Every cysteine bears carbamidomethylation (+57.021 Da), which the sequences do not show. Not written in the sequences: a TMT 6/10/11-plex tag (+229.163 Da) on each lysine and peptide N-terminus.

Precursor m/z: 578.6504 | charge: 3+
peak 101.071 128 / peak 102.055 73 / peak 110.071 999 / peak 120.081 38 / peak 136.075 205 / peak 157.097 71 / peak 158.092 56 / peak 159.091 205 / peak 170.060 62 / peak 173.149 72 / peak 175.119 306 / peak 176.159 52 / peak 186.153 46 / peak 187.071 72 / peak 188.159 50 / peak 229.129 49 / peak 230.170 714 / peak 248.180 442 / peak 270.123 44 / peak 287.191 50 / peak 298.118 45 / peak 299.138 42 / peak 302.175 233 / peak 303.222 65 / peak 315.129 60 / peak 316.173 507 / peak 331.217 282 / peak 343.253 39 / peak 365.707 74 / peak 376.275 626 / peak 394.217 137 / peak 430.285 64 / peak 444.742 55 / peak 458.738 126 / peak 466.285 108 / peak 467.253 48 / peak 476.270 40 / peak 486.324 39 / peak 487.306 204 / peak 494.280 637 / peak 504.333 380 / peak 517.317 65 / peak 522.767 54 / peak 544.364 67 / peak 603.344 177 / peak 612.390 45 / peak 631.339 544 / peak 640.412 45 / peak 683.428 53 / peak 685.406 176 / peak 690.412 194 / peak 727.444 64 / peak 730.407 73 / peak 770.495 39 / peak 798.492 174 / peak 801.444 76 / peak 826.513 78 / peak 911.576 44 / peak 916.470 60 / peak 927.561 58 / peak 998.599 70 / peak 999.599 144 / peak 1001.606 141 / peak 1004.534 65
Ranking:
  TYHVGEQWQK: 99%
Modified residues: only the fixed ones; Chemical formula: C74[13C]8H122N18[15N]2O21; Theoretical neutral mass: 1732.9302 Da; Precursor error: -0.5 ppm; Matched intensity: 70%; Cleavages seen: 9 of 9; Protein's organism: Mus musculus; Measured neutral mass: 1732.929 Da; Order taken from the database: none
Ion assignments:
mz,ion
101.071,immonium Q
102.055,immonium E
110.071,immonium H
136.075,immonium Y
157.097,internal-VG
159.091,immonium W
187.071,internal-GE
230.170,cleaved tag
303.222,a1
315.129,internal-GEQ
316.173,b3(2+)
331.217,b1
365.707,b4(2+)
376.275,y1
394.217,b5(2+)
458.738,b6(2+)
466.285,a2
476.270,b2-H2O
486.324,y2-H2O
487.306,y2-NH3
494.280,b2
504.333,y2
522.767,b7(2+)
603.344,a3
631.339,b3
690.412,y3
730.407,b4
801.444,y4-NH3
916.470,b6
1004.534,y6

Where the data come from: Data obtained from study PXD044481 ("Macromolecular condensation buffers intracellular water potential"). The sample material stems from Mus musculus. The sample: material: primary lung fibroblasts; tmt channels: control, hypoosmotic, hyperosmotic, low temperature, high temperature (duplicates) mixed in one run. Enzyme: trypsin. The spectra come from Q Exactive, and fragmentation was by HCD.